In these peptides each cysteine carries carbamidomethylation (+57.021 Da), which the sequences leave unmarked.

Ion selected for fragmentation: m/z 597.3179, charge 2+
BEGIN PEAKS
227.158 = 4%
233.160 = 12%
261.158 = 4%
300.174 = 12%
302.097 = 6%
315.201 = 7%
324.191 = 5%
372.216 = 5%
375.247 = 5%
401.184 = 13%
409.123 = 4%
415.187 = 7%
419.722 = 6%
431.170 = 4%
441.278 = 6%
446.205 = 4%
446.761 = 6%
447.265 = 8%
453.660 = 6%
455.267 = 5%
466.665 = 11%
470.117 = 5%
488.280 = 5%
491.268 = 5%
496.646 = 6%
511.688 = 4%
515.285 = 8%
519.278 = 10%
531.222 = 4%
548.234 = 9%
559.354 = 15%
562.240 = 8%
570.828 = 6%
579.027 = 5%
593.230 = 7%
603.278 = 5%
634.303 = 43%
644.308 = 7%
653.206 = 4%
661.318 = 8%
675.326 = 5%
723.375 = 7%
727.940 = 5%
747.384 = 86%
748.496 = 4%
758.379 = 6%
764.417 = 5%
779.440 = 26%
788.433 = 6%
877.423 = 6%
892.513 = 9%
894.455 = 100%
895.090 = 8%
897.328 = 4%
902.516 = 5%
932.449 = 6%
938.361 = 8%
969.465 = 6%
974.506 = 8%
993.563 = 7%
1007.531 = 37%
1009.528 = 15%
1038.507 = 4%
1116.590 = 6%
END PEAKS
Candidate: SVLFIDADVSK (high, 99%)
Modifications: none
Molecular formula: C54H88N12O18
Precursor error: -10.6 ppm
Matched intensity: 45%
Bond coverage: 5 of 10
Neutral mass: 1192.621 Da
Stretches of unproven order: S1-V2, A7-K11
Annotated peaks:
  261.158 internal LF
  302.097 internal DAD
  315.201 y3-H2O
  447.265 b4
  519.278 y5
  634.303 y6
  747.384 y7
  877.423 y8-NH3
  894.455 y8
  1007.531 y9

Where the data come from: Cleaved with trypsin. Measured on timsTOF Pro.